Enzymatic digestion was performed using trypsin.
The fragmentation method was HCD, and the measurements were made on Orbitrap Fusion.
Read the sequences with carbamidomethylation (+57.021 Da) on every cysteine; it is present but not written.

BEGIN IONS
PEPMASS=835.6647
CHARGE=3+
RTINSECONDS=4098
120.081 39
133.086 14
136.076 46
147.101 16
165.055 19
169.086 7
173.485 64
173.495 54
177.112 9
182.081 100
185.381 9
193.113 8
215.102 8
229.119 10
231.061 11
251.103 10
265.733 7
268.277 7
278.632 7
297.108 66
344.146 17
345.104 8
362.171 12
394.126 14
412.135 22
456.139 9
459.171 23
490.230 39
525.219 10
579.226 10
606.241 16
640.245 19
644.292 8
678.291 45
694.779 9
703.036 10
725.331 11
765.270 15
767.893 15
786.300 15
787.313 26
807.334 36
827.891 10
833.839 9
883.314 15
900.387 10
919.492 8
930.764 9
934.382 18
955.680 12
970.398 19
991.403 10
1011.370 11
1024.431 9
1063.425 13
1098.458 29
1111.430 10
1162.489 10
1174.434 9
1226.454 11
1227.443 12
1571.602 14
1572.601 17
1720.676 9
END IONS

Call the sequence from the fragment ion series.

A precursor at m/z 835.6647 with charge 3+ means a neutral mass of 2503.972 Da.

y series, C-terminal end first, starting from the mass of water plus a proton (19.018):
y1 182.081: +163.063 = Y
y2 297.108: +115.027 = D
y3 412.135: +115.027 = D
y4 525.219: +113.084 = L/I
y5 640.245: +115.026 = D
y6 787.313: +147.068 = F
y7 934.382: +147.069 = F
y8 1063.425: +129.043 = E
The whole peptide (MH+) lies 1441.55 above the last y ion, matching unidentified residues

With a proton (1.007) as the starting point, the b ladder from the N-terminus reads:
b2 215.102: +214.095 = a gap, perhaps D + V
b3 362.171: +147.069 = F
b4 490.230: +128.059 = Q
b6 678.291: +188.061 = a gap, perhaps G + M, or S + T
b7 807.334: +129.043 = E
b8 970.398: +163.064 = Y
b9 1098.458: +128.060 = Q
b(n) 1571.602: +473.144 = unidentified residues

Across the two ladders, b 1098.458 to the complement of y 1063.425: 344.10 = unidentified residues

Sequence with mass gaps: <gap 214.095>FQ<gap 188.061>EYQ<gap 344.10>EFFDLDDY. Read L as L or I.

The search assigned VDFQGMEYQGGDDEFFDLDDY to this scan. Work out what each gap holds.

The gap of 214.095 is VD, calculated 214.095.
The gap of 188.061 is GM, calculated 188.062.
The gap of 344.10 is GGDD, calculated 344.097.
The peptide's calculated mass is 2503.964 Da.

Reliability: very strong
Interpreted peaks: y1 = 182.081; y2 = 297.108; imm(Y) = 136.076; b6 = 678.291; b4 = 490.230; imm(F) = 120.081; b7 = 807.334; b9 = 1098.458; y6 = 787.313; internal-DLDD = 459.171; y3 = 412.135; y5 = 640.245; b8 = 970.398; y7 = 934.382; internal-DLD = 344.146; b14 isotope = 1572.601; y3-H2O = 394.126; b14 = 1571.602; y8 = 1063.425; b3 = 362.171; internal-DD = 231.061; y4 = 525.219; internal-DL = 229.119; internal-GGDD = 345.104; b2 = 215.102